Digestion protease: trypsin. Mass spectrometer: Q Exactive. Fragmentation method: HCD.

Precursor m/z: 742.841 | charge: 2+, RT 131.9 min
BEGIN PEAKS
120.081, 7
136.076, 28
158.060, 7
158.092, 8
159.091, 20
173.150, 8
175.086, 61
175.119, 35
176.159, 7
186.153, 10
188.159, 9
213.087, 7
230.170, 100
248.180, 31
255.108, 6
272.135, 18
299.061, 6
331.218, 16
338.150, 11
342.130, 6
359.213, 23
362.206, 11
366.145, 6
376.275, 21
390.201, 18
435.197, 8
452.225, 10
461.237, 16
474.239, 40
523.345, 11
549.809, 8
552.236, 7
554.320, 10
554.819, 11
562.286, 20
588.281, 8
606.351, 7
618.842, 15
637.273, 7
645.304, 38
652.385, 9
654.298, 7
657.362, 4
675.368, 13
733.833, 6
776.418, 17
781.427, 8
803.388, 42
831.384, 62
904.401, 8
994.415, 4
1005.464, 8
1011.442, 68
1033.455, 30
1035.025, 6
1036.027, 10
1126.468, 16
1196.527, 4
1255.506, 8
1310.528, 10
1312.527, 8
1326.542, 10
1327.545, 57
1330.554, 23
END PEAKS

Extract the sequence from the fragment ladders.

With a charge of 2+, the precursor at m/z 742.841 amounts to 1483.667 Da as a neutral molecule.

y ladder, starting at 19.018 for water plus a proton, read from the C-terminus:
y1 175.119: +156.101 = R
y3 452.225: +277.106 = a gap (could be N + Y, in either order)
y 654.298: +202.073 = a gap (could be A + M, or D + S, in either order)
y 1011.442: +357.144 = an unassigned stretch
y 1126.468: +115.026 = D
Last y ion to MH+: 358.21 = E with the terminal +229.16

b ladder (N-terminus first), start = proton (1.007):
b1 359.213: +358.206 = E with the terminal +229.16
b2 474.239: +115.026 = D
b 588.281: +114.042 = tentatively N, or G + G
b 645.304: +57.023 = G
b 831.384: +186.080 = W
b 1033.455: +202.071 = a gap (could be A + M, or D + S, in either order)
b 1196.527: +163.072 = Y
Between the last b ion and the whole peptide (MH+ - H2O): 270.14 = a gap (could be N + R, in either order)

Across the two ladders, b 1196.527 to the complement of y 175.119: 114.04 = N

What the steps support is [TMT6plex]-ED(114.042 Da)GW(202.071 Da)YNR; they leave the rest open.

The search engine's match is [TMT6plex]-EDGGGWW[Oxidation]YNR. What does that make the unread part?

114.042 = GG (calculated 114.043)
202.071 = W[Oxidation] (calculated 202.074)
The whole peptide comes to 1483.668 Da, against 1483.667 measured.

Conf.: 0.90
Fragment ions:
mz,ion
136.076,Y immonium
158.092,y1-NH3
159.091,W immonium
175.119,y1
230.170,whole tag
272.135,y2-NH3
331.218,a1
338.150,int W[Oxidation]Y-CO
359.213,b1
366.145,int W[Oxidation]Y
435.197,y3-NH3
452.225,y3
474.239,b2
588.281,b4
637.273,y4-NH3
645.304,b5
654.298,y4
733.833,precursor-H2O++
803.388,a6
831.384,b6
994.415,y8-NH3
1005.464,a7
1011.442,y8
1033.455,b7
1126.468,y9
1196.527,b8